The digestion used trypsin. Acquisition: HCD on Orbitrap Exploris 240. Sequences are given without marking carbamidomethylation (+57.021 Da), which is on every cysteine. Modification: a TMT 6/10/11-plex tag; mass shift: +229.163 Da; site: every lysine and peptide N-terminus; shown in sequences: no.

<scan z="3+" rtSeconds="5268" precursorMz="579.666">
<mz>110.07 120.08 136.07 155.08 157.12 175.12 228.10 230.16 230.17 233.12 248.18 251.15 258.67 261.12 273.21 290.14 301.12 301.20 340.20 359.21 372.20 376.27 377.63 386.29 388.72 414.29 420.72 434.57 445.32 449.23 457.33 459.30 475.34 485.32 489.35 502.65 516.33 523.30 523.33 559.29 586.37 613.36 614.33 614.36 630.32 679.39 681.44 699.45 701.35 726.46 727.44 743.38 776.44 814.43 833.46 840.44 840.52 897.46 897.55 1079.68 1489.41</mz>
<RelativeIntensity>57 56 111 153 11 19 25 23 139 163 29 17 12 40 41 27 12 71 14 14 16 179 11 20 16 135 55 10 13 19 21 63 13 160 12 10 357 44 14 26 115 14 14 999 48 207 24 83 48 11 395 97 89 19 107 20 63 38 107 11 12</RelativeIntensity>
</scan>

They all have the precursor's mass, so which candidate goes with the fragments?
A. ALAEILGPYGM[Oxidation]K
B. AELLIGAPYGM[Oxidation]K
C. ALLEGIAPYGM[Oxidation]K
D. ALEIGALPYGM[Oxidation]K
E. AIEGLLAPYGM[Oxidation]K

A
Matches (b and y ions) = 15 for A, 8 for B, 9 for C, 9 for D and 9 for E.

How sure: 99%
Fragment annotation: immonium Y (136.07) | int. GP (155.08) | cleaved tag (230.17) | int. PY-CO (233.12) | int. PY (261.12) | a1 (273.21) | b1 (301.20) | y4-CH4SO(2+) (340.20) | y4(2+) (372.20) | y1 (376.27) | a2 (386.29) | y5-CH4SO(2+) (388.72) | b2 (414.29) | y5(2+) (420.72) | y6(2+) (449.23) | a3 (457.33) | y2-CH4SO (459.30) | b3 (485.32) | y3-CH4SO (516.33) | y2 (523.30) | a4 (586.37) | b4 (614.36) | y4-CH4SO (679.39) | a5 (699.45) | b5 (727.44) | y4 (743.38) | y5-CH4SO (776.44) | y6-CH4SO (833.46) | y5 (840.44) | b6 (840.52) | y6 (897.46) | b7 (897.55)